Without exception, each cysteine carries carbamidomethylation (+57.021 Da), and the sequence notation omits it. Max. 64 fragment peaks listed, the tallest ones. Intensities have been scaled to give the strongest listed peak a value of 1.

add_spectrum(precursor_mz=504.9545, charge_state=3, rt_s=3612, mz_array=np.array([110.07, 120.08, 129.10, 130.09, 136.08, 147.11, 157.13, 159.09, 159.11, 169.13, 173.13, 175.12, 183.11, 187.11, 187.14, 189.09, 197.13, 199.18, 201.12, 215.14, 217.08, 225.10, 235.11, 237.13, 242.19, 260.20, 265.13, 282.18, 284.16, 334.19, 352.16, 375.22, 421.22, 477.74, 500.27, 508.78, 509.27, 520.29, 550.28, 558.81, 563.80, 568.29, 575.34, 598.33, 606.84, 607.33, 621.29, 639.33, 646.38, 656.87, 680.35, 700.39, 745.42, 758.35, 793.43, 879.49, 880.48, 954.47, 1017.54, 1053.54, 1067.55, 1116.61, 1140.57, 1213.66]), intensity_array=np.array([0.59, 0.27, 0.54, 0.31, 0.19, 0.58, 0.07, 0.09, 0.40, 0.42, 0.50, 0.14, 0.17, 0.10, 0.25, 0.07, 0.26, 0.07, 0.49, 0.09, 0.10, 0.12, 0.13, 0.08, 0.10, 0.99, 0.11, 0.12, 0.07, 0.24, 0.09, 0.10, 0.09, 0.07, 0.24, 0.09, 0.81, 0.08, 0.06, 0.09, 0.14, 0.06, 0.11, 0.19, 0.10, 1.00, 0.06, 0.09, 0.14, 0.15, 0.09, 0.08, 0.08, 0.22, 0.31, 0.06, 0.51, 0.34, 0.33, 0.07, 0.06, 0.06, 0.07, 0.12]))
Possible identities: {"ISVPVHSFASLS[Formyl]LK": "75%", "ISVPVHSFAS[Formyl]LSLK": "10%"}
These differ only in where the modification sits.
Protein match: Peripherin (Prph, P15331)
Location: 411-424
Peak annotations (best match):
y1	147.11
y2	260.20
y3	375.22
y5	575.34
y6	646.38
y8	880.48
y9	1017.54
y9++	509.27
y10	1116.61
y10++	558.81
y11	1213.66
y11++	607.33
y12++	656.87
y13++	700.39
b2	201.12
y1-H2O	129.10
y1-NH3	130.09
y2-H2O	242.19
y9-H2O++	500.27
y11-H2O++	598.33
b2-H2O	183.11
b3-H2O	282.18
a2	173.13
SV-CO internal	159.11
VP-CO internal	169.13
SV internal	187.11
VP internal	197.13
HS internal	225.10
SF internal	235.11
VH internal	237.13
SVP internal	284.16
PVH internal	334.19
PVHS internal	421.22
PVHSF internal	568.29
PVHSFA internal	639.33
immonium H	110.07
immonium F	120.08

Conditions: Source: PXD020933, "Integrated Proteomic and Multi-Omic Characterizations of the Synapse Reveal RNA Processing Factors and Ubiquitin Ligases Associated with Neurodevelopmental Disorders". Species listed for the study: Homo sapiens and Mus musculus. The study maps the composition of the excitatory synapse by proteomics of postsynaptic density (PSD) preparations from human iPSC-derived induced neurons and third-trimester fetal human cortex. It also maps the interactors of the neurodevelopmental disorder proteins CUL3 and DDX3X by immunoprecipitation from adult mouse cortex, with IgG as control. Sample conditions: strain: hiPSC-derived induced neurons; material: induced neurons; time: 3 weeks; extract: postsynaptic density fraction. enzyme=trypsin. Instrument used: Q Exactive. Fragmentation used: HCD.